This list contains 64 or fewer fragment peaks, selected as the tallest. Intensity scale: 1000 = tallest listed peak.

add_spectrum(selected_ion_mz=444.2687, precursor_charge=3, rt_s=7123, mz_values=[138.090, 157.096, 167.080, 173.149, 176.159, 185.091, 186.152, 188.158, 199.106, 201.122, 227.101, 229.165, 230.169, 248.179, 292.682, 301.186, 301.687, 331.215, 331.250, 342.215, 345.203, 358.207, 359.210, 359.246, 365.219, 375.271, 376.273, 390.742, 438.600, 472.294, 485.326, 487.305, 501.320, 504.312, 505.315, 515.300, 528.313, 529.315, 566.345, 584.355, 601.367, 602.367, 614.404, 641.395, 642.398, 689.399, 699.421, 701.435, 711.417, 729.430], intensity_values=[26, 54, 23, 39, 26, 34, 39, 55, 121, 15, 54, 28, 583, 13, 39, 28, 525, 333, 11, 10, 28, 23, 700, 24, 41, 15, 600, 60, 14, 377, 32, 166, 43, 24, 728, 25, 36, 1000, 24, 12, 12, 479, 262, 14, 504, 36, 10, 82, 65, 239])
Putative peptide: (tmt)-ELGLSPEK(tmt) - 99%
PTMs: a TMT 6/10/11-plex tag on the N-terminus and a TMT 6/10/11-plex tag on K8
Calculated monoisotopic mass: 1329.7910 Da
Explained intensity: 92%
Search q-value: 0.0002
Observed mass: 1329.784 Da
Interpreted peaks: [(157.096, "SP-CO internal"), (167.080, "SP-H2O internal"), (185.091, "SP internal"), (199.106, "PE-CO internal"), (201.122, "LS internal"), (227.101, "PE internal"), (230.169, "whole tag"), (292.682, "y_3-H2O(2+)"), (301.687, "y_3(2+)"), (331.215, "a_1"), (345.203, "y_4(2+)"), (359.210, "b_1"), (359.246, "y_1-NH3"), (376.273, "y_1"), (472.294, "b_2"), (487.305, "y_2-H2O"), (501.320, "a_3"), (505.315, "y_2"), (529.315, "b_3"), (584.355, "y_3-H2O"), (602.367, "y_3"), (614.404, "a_4"), (642.398, "b_4"), (689.399, "y_4"), (701.435, "a_5"), (711.417, "b_5-H2O"), (729.430, "b_5")]

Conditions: Species listed for the study: Mus musculus and Rattus norvegicus. Proteins were subjected to digestion with trypsin. Acquired on Q Exactive HF.